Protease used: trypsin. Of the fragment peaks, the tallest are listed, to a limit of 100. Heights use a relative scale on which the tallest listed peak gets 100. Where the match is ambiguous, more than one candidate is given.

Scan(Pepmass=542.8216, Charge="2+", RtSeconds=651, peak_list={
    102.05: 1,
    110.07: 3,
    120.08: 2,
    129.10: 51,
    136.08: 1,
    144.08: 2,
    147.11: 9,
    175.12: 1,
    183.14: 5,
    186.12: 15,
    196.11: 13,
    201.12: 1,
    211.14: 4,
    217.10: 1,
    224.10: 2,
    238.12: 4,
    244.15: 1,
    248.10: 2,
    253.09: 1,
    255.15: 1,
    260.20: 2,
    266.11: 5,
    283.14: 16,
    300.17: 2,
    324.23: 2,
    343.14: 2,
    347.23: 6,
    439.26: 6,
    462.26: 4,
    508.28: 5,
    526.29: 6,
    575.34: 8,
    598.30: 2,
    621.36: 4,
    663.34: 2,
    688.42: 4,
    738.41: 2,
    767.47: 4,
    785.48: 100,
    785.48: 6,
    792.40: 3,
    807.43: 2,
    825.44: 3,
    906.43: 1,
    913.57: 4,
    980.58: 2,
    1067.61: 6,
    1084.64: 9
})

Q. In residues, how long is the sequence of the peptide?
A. Residues: 10.

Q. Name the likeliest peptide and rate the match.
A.
* NGKPILDSIK (99%)

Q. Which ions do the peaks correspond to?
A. 129.10 y1-18, 144.08 a2, 147.11 y1, 186.12 internal GK, 201.12 internal SI, 260.20 y2, 283.14 b3-17, 300.17 b3, 324.23 internal PIL, 347.23 y3, 439.26 internal PILD, 462.26 y4, 526.29 internal PILDS, 575.34 y5, 688.42 y6, 738.41 b7, 767.47 y7-18, 785.48 y7, 807.43 b8-18, 825.44 b8, 913.57 y8

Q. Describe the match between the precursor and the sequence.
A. From the calculated m/z, 542.8217, an error of -0.1 ppm follows.